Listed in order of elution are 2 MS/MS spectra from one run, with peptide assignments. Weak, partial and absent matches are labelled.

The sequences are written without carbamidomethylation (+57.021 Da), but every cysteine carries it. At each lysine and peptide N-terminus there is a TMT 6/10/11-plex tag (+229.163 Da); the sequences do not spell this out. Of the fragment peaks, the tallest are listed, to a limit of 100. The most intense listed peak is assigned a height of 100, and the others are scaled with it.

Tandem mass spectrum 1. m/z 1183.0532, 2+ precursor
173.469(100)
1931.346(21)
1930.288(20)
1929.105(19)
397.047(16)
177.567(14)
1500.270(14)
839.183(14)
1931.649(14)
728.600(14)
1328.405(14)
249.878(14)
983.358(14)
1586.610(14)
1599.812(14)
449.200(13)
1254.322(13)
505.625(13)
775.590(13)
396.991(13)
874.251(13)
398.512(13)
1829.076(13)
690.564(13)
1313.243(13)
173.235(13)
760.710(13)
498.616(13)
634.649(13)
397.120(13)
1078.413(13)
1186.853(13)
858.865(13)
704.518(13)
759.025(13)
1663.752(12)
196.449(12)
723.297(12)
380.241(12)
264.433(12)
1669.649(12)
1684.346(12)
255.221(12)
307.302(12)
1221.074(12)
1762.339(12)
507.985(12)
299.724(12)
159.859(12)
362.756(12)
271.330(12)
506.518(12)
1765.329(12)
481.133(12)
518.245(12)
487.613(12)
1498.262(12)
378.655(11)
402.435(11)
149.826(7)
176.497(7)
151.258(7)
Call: no reliable match

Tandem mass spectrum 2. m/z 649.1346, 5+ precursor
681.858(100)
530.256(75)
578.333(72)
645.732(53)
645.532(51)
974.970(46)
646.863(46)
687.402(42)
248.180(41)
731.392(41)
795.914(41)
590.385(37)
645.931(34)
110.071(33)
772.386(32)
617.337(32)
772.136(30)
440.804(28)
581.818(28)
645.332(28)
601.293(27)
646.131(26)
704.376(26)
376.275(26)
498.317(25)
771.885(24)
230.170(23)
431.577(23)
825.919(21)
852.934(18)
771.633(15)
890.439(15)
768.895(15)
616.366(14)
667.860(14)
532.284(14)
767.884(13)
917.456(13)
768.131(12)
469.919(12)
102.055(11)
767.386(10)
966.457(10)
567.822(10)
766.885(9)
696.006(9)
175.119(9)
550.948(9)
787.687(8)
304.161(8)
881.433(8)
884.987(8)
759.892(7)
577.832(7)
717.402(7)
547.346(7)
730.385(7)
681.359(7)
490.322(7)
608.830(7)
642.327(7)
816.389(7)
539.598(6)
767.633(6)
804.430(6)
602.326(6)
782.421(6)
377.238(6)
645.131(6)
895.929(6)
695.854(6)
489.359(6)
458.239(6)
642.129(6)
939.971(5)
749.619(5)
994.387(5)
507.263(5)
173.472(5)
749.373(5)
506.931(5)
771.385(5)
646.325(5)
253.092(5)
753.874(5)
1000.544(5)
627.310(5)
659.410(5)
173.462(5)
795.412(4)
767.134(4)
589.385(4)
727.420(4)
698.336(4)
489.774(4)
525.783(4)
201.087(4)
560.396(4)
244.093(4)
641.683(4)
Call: GRQYSWGVAEVENEDHCDFKK, probability 60%
Peak labels:
102.06  imm(E)
110.07  imm(H)
230.17  tag ion
376.28  y1
431.58  y6³⁺
440.80  y3²⁺
469.92  y7³⁺
498.32  y4²⁺
550.95  y9³⁺
578.33  y5²⁺
645.53  precursor-H2O⁵⁺
645.73  precursor-NH3⁵⁺
645.93  precursor-NH3⁵⁺ 13C
646.13  precursor-NH3⁵⁺ 13C2
646.86  y6²⁺
704.38  y7²⁺
759.89  y8-H2O²⁺
768.90  y8²⁺
825.92  y9²⁺
881.43  y10-H2O²⁺
890.44  y10²⁺
939.97  y11²⁺
966.46  b15-H2O²⁺

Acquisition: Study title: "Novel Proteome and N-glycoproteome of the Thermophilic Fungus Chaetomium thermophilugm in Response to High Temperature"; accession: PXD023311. Organism of origin: Thermochaetoides thermophila. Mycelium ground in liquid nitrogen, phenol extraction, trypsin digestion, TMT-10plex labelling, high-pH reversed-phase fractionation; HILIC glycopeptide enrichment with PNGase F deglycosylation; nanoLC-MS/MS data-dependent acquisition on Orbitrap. Recorded for this sample: strain: CGMCC 3.17990; material: mycelium; medium: CCM medium; time: 3 days growth; temperature: 30, 50 and 55 °C mixed in one TMT set; fraction: 2. Cleaved with trypsin. Peptides were fragmented with HCD and the spectra were recorded on Q Exactive Plus.